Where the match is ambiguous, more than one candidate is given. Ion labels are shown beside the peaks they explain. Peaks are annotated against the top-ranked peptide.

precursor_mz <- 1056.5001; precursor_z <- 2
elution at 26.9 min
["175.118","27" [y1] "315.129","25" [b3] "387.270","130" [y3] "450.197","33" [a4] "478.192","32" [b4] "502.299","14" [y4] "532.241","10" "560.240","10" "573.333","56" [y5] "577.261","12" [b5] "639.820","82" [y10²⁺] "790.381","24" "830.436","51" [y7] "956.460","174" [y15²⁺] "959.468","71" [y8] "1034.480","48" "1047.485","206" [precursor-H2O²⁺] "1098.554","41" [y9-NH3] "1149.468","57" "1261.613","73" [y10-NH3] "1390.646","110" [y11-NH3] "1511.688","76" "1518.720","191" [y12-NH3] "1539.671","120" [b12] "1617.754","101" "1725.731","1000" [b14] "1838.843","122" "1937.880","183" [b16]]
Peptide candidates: {"AENYVQEYREQEADLVR": "99%"}
Modified residues: none
Chemical formula: C90H138N26O33
From protein: 60S ribosomal protein L7 (PPAR00522_LOCUS6996, A0A7S0YHE6)
Position in protein: 45-61
Order taken from the database: A1-E2, Q6-E7, Y8-R9, Q11-E12, L15-V16

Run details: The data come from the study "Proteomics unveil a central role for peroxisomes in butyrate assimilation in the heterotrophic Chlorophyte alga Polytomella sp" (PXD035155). Derived from Polytomella sp. SAG 198.80. Digest: trypsin. Instrument of acquisition: Q Exactive HF.